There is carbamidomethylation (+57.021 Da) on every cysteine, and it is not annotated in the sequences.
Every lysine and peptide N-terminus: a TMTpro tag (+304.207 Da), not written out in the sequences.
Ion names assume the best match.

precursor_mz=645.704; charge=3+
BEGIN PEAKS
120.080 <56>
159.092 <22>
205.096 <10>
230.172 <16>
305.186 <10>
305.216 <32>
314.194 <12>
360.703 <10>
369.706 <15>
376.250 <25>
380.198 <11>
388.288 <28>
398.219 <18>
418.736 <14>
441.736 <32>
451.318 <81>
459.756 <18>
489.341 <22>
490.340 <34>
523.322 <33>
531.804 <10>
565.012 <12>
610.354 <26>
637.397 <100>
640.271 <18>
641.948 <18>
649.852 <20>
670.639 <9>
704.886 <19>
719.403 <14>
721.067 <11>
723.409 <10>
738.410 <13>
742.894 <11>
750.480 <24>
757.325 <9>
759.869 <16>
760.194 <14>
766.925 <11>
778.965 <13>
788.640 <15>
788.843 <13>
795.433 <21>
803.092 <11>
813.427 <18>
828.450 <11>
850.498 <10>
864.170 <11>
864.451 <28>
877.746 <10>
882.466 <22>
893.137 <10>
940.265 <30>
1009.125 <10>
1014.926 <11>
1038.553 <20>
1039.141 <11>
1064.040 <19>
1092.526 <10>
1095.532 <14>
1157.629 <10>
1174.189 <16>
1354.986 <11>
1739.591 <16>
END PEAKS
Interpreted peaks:
451.318,y1+
637.397,y2+
750.480,y3+
376.250,b1+
523.322,b2+
610.354,b3+
738.410,b4+
795.433,b5+
882.466,b6+
1038.553,b8+
864.451,b6-H2O+
120.080,imm(F)
159.092,imm(W)
305.216,intact tag
Putative IDs: {"AFSQGSVGFLWK": 0.99}
Modified residues: only the fixed ones | Backbone bonds with an ion: 10 of 11 | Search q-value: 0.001 | Taxon: Homo sapiens | Precursor neutral mass: 1934.090 Da | Peptide ends: one end was not made by the enzyme | Order not fixed by the main ion series: V7-G8

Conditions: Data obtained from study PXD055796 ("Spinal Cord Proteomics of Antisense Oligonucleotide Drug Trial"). The material is from Homo sapiens. Experimental condition: run type: fraction series; material: spinal cord tissue; extract: high-pH reversed-phase peptide fraction; fraction: 43. The proteins underwent trypsin digestion. The fragmentation method was HCD, and the measurements were made on Orbitrap Astral.